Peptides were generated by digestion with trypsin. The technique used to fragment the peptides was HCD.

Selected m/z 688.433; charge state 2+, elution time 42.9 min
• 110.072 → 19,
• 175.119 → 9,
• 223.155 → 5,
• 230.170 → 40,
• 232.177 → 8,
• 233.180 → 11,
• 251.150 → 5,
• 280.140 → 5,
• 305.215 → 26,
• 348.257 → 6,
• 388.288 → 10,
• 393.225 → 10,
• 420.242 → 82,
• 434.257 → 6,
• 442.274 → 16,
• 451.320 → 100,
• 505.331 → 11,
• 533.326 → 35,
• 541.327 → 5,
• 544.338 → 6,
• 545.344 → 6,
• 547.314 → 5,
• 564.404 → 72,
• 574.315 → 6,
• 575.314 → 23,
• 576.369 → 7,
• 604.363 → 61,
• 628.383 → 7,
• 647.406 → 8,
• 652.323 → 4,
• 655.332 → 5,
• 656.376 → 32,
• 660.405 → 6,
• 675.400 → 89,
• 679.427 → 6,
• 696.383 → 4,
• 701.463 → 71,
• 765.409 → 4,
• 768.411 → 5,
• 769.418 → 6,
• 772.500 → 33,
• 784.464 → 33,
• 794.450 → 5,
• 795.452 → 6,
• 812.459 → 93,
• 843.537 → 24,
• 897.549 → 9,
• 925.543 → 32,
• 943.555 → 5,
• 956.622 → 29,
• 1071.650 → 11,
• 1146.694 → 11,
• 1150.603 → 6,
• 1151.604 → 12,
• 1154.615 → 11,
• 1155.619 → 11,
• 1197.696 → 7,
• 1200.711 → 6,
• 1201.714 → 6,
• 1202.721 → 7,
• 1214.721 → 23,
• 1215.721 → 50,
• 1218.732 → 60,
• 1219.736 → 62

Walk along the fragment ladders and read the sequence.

The neutral mass of the precursor (m/z 688.433, 2+) is 1374.851 Da.

Series: y; read from: C-terminus; start: water plus a proton (19.018):
y1 451.320: +432.302 = K(+304.21)
y2 564.404: +113.084 = L/I
y3 701.463: +137.059 = H
y4 772.500: +71.037 = A
y5 843.537: +71.037 = A
y6 956.622: +113.085 = L/I
What is left from the last y ion to MH+: 419.24 = D with the terminal +304.21

b ions in order from the N-terminus, measured from a proton (1.007):
b1 420.242: +419.235 = D with the terminal +304.21
b2 533.326: +113.084 = L/I
b3 604.363: +71.037 = A
b4 675.400: +71.037 = A
b5 812.459: +137.059 = H
b6 925.543: +113.084 = L/I
Between the last b ion and the whole peptide (MH+ - H2O): 432.31 = K(+304.21)

Peptide: [+304.2071]-DIAAHIK[+304.2071] | calculated mass: 1374.848 Da. Caveat: nothing in these steps tells L from I.

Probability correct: 99%
Marked peaks: 451.320 y1, 564.404 y2, 701.463 y3, 772.500 y4, 843.537 y5, 956.622 y6, 420.242 b1, 533.326 b2, 604.363 b3, 675.400 b4, 812.459 b5, 925.543 b6, 794.450 b5-H2O, 505.331 a2, 576.369 a3, 647.406 a4, 784.464 a5, 897.549 a6, 679.427 precursor-H2O++, 223.155 internal-HI-CO, 251.150 internal-HI, 280.140 internal-AAH, 393.225 internal-IAAH, 110.072 imm(H), 305.215 whole tag